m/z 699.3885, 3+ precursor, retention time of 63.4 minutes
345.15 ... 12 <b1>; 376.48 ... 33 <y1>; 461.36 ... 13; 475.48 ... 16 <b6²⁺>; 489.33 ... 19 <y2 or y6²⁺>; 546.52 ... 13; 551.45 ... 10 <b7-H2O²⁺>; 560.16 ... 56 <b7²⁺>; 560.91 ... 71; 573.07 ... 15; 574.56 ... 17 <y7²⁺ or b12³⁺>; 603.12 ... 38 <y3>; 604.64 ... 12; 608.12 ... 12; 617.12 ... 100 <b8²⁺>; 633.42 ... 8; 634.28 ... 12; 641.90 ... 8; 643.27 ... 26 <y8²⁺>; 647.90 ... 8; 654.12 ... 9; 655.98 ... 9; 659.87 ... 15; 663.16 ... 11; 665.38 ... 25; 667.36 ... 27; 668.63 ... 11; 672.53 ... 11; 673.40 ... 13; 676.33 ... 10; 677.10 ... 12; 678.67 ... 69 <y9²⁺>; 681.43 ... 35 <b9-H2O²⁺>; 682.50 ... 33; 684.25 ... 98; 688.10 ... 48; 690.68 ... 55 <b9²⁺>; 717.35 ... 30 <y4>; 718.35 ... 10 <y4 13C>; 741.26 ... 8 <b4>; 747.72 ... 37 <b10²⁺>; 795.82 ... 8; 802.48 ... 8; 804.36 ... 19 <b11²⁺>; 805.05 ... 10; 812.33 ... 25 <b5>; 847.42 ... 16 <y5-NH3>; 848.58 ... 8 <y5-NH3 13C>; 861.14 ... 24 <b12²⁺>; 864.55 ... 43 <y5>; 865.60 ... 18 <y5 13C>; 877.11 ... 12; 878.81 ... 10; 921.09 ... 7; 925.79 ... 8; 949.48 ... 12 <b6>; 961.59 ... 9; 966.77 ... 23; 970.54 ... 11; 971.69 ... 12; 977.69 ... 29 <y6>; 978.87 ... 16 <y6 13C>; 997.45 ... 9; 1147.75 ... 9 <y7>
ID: [TMT6plex]-DHC[Carbamidomethyl]VAHK[Acetyl]LFNNLK[TMT6plex] 0.99
Mods: a TMT 6/10/11-plex tag on the N-terminus, carbamidomethylation on C3, acetylation on K7 and a TMT 6/10/11-plex tag on K13
Chemical formula: C88[13C]8H152N24[15N]2O24S
Theoretical neutral mass: 2095.1403 Da
Share of listed intensity explained: 55%
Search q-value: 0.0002
Observed mass: 2095.144 Da
Order not fixed by the main ion series: H2-V4

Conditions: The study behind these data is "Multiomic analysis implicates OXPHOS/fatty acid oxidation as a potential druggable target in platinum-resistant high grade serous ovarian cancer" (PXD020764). The specimen is from Homo sapiens. Proteins were subjected to digestion with trypsin. Run on Orbitrap Fusion, fragmented with CID. The fragment scans are low resolution (about ±0.5 m/z).